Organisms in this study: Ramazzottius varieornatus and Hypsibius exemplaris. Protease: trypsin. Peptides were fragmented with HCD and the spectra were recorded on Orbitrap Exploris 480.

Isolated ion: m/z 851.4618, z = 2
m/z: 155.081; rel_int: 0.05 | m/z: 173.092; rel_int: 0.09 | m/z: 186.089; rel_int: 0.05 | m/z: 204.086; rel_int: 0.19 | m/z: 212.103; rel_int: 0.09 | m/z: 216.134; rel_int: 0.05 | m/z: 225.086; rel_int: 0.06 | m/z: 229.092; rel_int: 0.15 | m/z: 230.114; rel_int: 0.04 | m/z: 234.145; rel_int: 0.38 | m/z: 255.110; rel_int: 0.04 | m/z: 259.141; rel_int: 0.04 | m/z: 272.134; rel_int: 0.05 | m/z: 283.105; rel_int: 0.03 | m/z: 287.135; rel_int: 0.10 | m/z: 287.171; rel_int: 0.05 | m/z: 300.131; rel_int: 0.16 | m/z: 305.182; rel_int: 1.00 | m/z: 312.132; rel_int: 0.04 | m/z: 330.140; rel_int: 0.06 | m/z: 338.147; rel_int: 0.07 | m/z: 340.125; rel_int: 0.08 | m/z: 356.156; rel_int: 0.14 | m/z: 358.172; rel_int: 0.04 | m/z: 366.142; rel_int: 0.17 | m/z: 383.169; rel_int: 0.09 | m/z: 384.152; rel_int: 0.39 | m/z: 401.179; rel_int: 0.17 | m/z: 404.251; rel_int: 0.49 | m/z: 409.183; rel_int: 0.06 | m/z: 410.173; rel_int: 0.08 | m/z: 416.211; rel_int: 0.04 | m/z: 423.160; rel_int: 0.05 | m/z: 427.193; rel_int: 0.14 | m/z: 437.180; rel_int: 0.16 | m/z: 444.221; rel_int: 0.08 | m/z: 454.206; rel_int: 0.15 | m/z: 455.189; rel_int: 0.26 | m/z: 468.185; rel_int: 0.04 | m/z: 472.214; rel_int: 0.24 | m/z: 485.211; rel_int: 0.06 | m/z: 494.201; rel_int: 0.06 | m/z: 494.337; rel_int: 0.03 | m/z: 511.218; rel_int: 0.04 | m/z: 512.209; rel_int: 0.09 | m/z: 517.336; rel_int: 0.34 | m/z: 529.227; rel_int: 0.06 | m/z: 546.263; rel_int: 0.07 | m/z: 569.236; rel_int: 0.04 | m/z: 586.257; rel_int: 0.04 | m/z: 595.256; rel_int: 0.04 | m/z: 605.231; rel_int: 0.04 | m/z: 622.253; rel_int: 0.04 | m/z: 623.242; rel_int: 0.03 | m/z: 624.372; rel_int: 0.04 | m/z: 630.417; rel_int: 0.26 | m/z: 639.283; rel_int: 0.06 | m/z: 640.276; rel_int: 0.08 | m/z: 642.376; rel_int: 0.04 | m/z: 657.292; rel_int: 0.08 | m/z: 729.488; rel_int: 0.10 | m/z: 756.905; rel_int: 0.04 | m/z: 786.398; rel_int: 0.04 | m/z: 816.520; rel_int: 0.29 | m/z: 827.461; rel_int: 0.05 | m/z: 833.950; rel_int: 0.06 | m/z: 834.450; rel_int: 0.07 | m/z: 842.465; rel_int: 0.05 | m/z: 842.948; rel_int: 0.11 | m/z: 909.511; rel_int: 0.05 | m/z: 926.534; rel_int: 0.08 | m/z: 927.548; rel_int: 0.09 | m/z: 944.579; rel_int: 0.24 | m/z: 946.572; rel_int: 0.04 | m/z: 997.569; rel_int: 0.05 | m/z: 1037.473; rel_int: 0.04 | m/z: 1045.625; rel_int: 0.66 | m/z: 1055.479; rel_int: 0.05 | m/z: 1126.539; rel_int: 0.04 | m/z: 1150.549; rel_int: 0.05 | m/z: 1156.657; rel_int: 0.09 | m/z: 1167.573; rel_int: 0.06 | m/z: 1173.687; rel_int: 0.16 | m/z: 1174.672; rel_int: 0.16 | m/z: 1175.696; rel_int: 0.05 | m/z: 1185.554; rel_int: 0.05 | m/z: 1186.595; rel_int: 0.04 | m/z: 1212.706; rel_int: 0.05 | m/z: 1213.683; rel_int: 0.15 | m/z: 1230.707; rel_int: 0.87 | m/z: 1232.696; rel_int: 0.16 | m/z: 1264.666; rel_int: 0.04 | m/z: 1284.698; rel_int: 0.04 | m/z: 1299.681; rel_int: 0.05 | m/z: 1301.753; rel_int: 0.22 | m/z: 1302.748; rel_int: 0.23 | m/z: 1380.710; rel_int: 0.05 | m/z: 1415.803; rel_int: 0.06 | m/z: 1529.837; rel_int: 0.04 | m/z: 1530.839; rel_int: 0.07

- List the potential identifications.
  ATGGNAGQTQSVLLVASK, 99%

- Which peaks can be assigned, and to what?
  155.081 is b(2)-H2O+, 173.092 is b(2)+, 186.089 is int(NA), 212.103 is b(3)-H2O+, 216.134 is y(2)-H2O+, 229.092 is int(GGN), 230.114 is b(3)+, 234.145 is y(2)+, 259.141 is a(4)+, 287.135 is b(4)+, 287.171 is y(3)-H2O+, 300.131 is int(GGNA), 305.182 is y(3)+, 330.140 is int(TGGN), 358.172 is int(QTQ), 383.169 is b(5)-H2O+, 384.152 is b(5)-NH3+, 401.179 is b(5)+, 404.251 is y(4)+, 444.221 is a(6)+, 454.206 is b(6)-H2O+, 455.189 is b(6)-NH3+, 472.214 is b(6)+, 512.209 is b(7)-NH3+, 517.336 is y(5)+, 630.417 is y(6)+, 639.283 is b(8)-H2O+, 640.276 is b(8)-NH3+, 642.376 is y(13)-H2O++, 657.292 is b(8)+, 729.488 is y(7)+, 756.905 is y(16)-NH3++, 816.520 is y(8)+, 842.465 is p-H2O++, 842.948 is p-NH3++, 927.548 is y(9)-NH3+, 944.579 is y(9)+, 1045.625 is y(10)+, 1055.479 is b(12)-NH3+, 1156.657 is y(11)-NH3+, 1167.573 is b(13)-H2O+, 1173.687 is y(11)+, 1212.706 is y(12)-H2O+, 1213.683 is y(12)-NH3+, 1230.707 is y(12)+, 1301.753 is y(13)+, 1302.748 is y(13)+ 13C, 1380.710 is b(15)-NH3+, 1529.837 is y(16)+, 1530.839 is y(16)+ 13C